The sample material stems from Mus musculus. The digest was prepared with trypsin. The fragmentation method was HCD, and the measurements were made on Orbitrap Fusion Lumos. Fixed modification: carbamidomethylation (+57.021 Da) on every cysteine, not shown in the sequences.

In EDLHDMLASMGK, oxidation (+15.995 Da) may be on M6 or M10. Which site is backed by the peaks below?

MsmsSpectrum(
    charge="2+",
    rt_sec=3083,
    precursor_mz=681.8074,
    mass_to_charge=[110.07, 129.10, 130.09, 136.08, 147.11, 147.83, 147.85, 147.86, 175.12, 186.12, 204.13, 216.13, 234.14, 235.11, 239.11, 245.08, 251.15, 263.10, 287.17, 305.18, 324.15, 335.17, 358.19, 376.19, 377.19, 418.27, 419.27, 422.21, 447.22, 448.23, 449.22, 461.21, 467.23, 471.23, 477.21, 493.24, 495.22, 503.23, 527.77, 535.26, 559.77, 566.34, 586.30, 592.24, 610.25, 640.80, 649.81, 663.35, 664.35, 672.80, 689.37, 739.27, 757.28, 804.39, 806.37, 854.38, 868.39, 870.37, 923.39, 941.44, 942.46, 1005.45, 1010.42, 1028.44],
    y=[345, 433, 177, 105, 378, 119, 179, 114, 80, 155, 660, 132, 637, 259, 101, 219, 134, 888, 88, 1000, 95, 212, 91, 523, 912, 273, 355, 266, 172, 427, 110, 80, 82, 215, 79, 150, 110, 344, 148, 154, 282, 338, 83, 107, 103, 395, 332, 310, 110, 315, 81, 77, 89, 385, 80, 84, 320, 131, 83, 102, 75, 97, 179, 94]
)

Checked against y3 at 335.17, y4 at 422.21 and y5 at 493.24: M6 fits, no fit for M10. The site is M6, that is, EDLHDM(+15.99)LASMGK.

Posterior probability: 99%
Fragment ions: 204.13 y2, 129.10 y1-H2O, 804.39 y8-CH4SO, 147.11 y1, 110.07 imm H, 503.23 y9(2+), 649.81 prec-CH4SO(2+), 868.39 y8, 672.80 prec-H2O(2+), 559.77 y10(2+), 422.21 y4, 245.08 b2, 471.23 y9-CH4SO(2+), 335.17 y3, 1010.42 b9-H2O, 130.09 y1-NH3, 186.12 y2-H2O, 493.24 y5, 527.77 y10-CH4SO(2+), 870.37 b7, 495.22 b4, 592.24 b5-H2O, 610.25 b5, 1005.45 y9, 1028.44 b9, 757.28 b6, 923.39 b8-H2O, 467.23 a4, 689.37 y7-CH4SO, 806.37 b7-CH4SO, 477.21 b4-H2O, 739.27 b6-H2O